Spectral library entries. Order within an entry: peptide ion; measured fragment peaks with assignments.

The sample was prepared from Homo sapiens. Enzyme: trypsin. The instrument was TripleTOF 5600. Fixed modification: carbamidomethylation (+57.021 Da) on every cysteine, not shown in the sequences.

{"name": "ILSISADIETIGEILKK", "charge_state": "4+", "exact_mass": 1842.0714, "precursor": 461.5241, "ions": [[86.097,54,"imm(L/I)"],[129.102,17,"y1-18"],[173.128,42],[187.075,18],[187.146,20],[199.182,22,"a2"],[201.123,49],[213.087,17],[215.139,13],[227.177,32,"b2"],[243.136,17],[272.166,15],[274.107,22,"SAD internal"],[275.206,30,"y2"],[296.202,18,"b3-18"],[300.134,20],[300.158,29,"ADI internal"],[314.211,20,"b3"],[355.243,22],[383.206,12],[383.229,19,"y14(4+)"],[387.188,15,"ISAD internal"],[388.289,29,"y3"],[413.229,15],[451.295,37,"y8(2+)"],[454.273,20],[456.201,12],[474.215,15],[492.291,49],[492.307,35],[501.380,25,"y4"],[506.802,46,"y9-18(2+)"],[506.825,17],[514.297,12],[515.805,46,"y9(2+)"],[569.292,12],[572.353,13,"y10(2+)"],[605.382,61],[605.406,14],[625.318,17],[629.886,23],[630.366,13],[654.336,12],[654.371,27],[655.352,13],[682.375,22,"b7-18"],[687.407,34],[687.443,100,"y6"],[687.478,18],[700.369,22],[700.407,39],[704.440,22],[704.467,13],[709.411,12],[767.440,27],[800.503,42],[800.552,15],[901.551,13],[901.602,27],[914.591,14],[914.624,13],[930.479,19],[930.520,44],[1030.622,27,"y9"]]}
Match probability: 0.99

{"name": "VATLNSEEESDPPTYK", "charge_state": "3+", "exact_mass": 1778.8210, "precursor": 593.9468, "ions": [[84.047,3],[86.096,2,"imm(L/I)"],[102.055,10,"imm(E)"],[126.058,2],[143.115,3,"a2"],[171.110,4,"b2"],[187.135,3],[217.083,2,"SE internal"],[228.131,3],[241.077,3],[254.148,3,"b3-18"],[259.089,3],[268.166,2],[272.164,6,"b3"],[296.160,5,"PPT internal"],[303.169,7,"y5(2+)"],[310.098,3],[310.179,8,"y2"],[328.122,2],[357.176,6],[367.242,4],[381.192,3],[398.193,3],[400.228,3],[426.194,2],[449.186,2],[464.246,2],[477.236,11],[499.290,3,"b5"],[503.229,2],[508.276,6,"y4"],[508.296,5],[509.264,2],[509.290,4],[541.762,2],[551.292,4],[569.311,2],[587.307,4],[588.320,3],[599.281,2],[605.335,100,"y5"],[606.362,5],[697.366,3],[698.341,5,"b7-17"],[709.321,2],[711.372,3],[716.364,3],[719.336,9],[719.365,7],[721.383,3],[724.226,3],[788.377,4],[796.453,2],[807.386,9,"y7"],[809.355,4],[827.384,4,"b8-17"],[832.435,3],[844.374,5],[922.507,2],[936.430,2,"y8"],[937.433,4],[970.505,2],[1065.491,4,"y9"]]}
Match probability: 0.99

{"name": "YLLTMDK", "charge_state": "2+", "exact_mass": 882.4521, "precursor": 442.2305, "ions": [[84.046,5],[86.095,17,"imm(L/I)"],[110.072,4],[120.079,6],[129.099,8],[136.074,48,"imm(Y)"],[147.117,5],[199.185,7],[205.100,5],[227.174,4,"LL internal"],[244.129,5,"y2-18"],[249.092,4],[249.159,80,"a2"],[262.139,21,"y2"],[270.122,8],[277.155,29,"b2"],[303.162,8],[347.202,4],[390.697,5],[393.165,7],[393.187,17,"y3"],[417.297,4],[428.251,5],[429.265,5],[430.268,5],[432.223,4],[461.215,5],[476.228,6],[476.263,4],[485.259,5],[494.216,11],[494.230,26,"y4"],[494.249,7],[496.223,5],[496.264,6],[501.298,7],[530.293,5],[545.298,8],[570.813,4],[581.354,5],[589.292,4],[589.306,5,"y5-18"],[607.288,34],[607.320,100,"y5"],[614.282,7],[616.316,4],[633.306,9],[636.277,7],[640.362,4],[658.379,4],[692.370,8],[696.364,5],[702.392,4,"y6-18"],[708.388,6],[720.370,10],[720.392,20,"y6"],[720.414,13],[744.370,5],[752.299,4],[807.424,4],[871.446,4]]}
Match probability: 0.99

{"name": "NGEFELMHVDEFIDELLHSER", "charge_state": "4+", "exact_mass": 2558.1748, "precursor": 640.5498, "ions": [[86.099,39,"imm(L/I)"],[110.070,43,"imm(H)"],[120.083,60,"imm(F)"],[155.046,30,"b2-17"],[175.120,21,"y1"],[225.102,21,"HS internal"],[242.081,30],[249.118,17],[266.084,18],[267.069,31],[269.107,31,"MH internal"],[284.094,30,"b3-17"],[301.117,38,"b3"],[358.158,26],[382.194,14,"LMH internal"],[386.138,19],[390.211,14],[391.198,52,"y3"],[392.151,17,"DEF internal"],[433.230,17,"y7-18(2+)"],[442.248,26,"y7(2+)"],[465.236,14],[473.153,14],[497.233,17],[499.756,28,"y8(2+)"],[511.234,18,"y4-17"],[528.263,100,"y4"],[624.317,30,"y5-17"],[631.308,14],[632.294,17],[644.281,14],[658.343,18],[661.672,17,"y16(3+)"],[707.317,17],[725.328,27],[751.870,26,"y12(2+)"],[754.415,52,"y6"],[754.452,17],[797.066,26],[869.932,24,"y14(2+)"],[872.400,21],[883.460,47,"y7"],[973.461,14],[984.428,28],[998.450,21],[998.486,56,"y8"],[998.516,95],[1001.430,27],[1100.497,14],[1111.562,32,"y9"],[1148.520,17],[1197.489,13],[1211.555,13],[1259.639,22],[1335.579,13],[1340.562,9],[1369.659,9,"y11-18"],[1376.674,13],[1387.720,13,"y11"],[1484.701,9,"y12-18"]]}
Match probability: 0.99